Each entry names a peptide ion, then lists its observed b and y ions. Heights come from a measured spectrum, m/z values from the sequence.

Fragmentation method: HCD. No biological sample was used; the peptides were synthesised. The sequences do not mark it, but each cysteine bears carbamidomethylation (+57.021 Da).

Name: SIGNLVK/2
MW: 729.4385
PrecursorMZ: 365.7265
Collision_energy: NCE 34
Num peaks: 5
147.113 100 y1
201.123 17 b2
246.181 64 y2
258.145 13 b3
359.265 29 y3

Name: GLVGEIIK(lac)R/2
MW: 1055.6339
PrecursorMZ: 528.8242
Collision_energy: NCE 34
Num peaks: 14
171.113 21 b2
175.119 10 y1
270.181 3 b3
301.205 1 y4^2
327.203 1 b4
375.235 8 y2
443.771 1 y7^2
456.245 1 b5
488.319 20 y3
569.329 1 b6
601.403 26 y4
730.446 16 y5
787.467 100 y6
886.536 27 y7

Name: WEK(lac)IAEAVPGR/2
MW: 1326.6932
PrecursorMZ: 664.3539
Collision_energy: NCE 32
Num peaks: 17
175.119 100 y1
316.129 18 b2
329.193 75 y3
350.687 3 b5^2
428.262 22 y4
499.299 30 y5
516.245 68 b3
577.298 1 b10^2
628.341 14 y6
629.329 13 b4
699.378 83 y7
812.462 40 y8
829.409 2 b6
900.446 7 b7
999.515 3 b8
1012.579 37 y9
1141.621 15 y10

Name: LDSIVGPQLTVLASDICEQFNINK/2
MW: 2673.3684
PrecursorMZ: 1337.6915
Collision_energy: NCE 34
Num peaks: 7
229.118 71 b2
261.156 74 y2
316.150 100 b3
488.283 63 y4
1052.483 51 y8
1367.626 53 y11
1551.747 91 y13

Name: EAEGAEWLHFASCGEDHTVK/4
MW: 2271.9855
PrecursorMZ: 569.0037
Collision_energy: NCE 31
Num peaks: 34
147.113 83 y1
201.087 65 b2
242.648 16 y4^2
246.181 10 y2
300.161 9 y5^2
330.130 4 b3
347.229 20 y3
393.193 10 y7^2
463.207 53 y12^3
484.288 64 y4
500.902 2 y13^3
512.230 4 b9^2
516.724 17 y9^2
552.243 23 y10^2
562.928 14 y14^3
599.315 12 y5
605.942 11 y15^3
625.777 16 y11^2
629.621 5 y16^3
648.628 33 y17^3
694.307 100 y12^2
728.357 10 y6
750.849 9 y13^2
785.379 56 y7
843.888 21 y14^2
886.394 4 b8
908.410 16 y15^2
943.928 1 y16^2
945.409 20 y8
972.439 4 y17^2
1014.413 5 b18^2
1032.442 27 y9
1103.479 9 y10
1250.547 15 y11

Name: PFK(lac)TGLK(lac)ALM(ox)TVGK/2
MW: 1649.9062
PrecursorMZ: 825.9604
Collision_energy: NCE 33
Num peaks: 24
147.113 19 y1
204.134 43 y2
245.128 35 b2
303.203 17 y3
404.250 23 y4
445.245 100 b3
458.761 9 b7^2
494.279 11 b8^2
546.292 22 b4
550.821 5 b9^2
551.286 22 y5
603.314 8 b5
664.370 19 y6
703.900 6 y12^2
716.398 10 b6
735.407 31 y7
916.514 15 b7
935.523 28 y8
987.551 23 b8
1048.607 11 y9
1100.635 11 b9
1105.629 41 y10
1206.676 67 y11
1406.792 23 y12